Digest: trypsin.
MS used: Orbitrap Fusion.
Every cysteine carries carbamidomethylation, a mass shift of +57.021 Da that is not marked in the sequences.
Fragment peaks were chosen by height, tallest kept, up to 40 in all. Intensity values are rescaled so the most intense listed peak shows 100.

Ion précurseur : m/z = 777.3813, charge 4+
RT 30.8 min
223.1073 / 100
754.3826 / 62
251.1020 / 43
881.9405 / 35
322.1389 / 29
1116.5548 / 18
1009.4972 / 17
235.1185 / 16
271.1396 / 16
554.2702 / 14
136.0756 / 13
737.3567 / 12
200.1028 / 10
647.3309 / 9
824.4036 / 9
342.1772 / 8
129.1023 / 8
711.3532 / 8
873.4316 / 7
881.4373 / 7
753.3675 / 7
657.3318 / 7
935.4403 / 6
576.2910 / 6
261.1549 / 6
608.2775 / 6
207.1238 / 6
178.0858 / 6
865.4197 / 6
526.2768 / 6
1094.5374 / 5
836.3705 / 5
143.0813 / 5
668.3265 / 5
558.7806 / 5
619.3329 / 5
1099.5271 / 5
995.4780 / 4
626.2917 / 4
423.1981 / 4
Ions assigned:
y2 +NK	261.1549
y6	657.3318
y7 +P	754.3826
y10 +PHQ	1116.5548
y10 2+	558.7806
y13 2+ +PHA	711.3532
y16 2+ +PPF	881.9405
b2 +SY	251.1020
b3 +A	322.1389
y1-H2O	129.1023
y7-NH3	737.3567
y8-NH3	865.4197
y10-NH3	1099.5271
y16-NH3 2+	873.4316
a2	223.1073
int(AA)	143.0813
int(AQ)	200.1028
int(PH-CO)	207.1238
int(PH)	235.1185
int(AAQ)	271.1396
int(AAQA)	342.1772
int(PPNN)	423.1981
int(PPFPH)	576.2910
int(PPNNAN)	608.2775
int(PPFPHA)	647.3309
int(PHAPHQ)	668.3265
imm. Y	136.0756
Best hit: SYAAQAAQGPYHVPPFPHAPHQPPNNANK, 90%
PTMs: none
Formula: C141H200N42O39
Calculated mass: 3105.4958 Da
Matched intensity: 83%
Backbone bonds with an ion: 8 of 28
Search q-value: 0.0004
Order taken from the database: S1-Y2, A4-V13, P14-F16, P17-A19, P20-Q22, P24-A27, N28-K29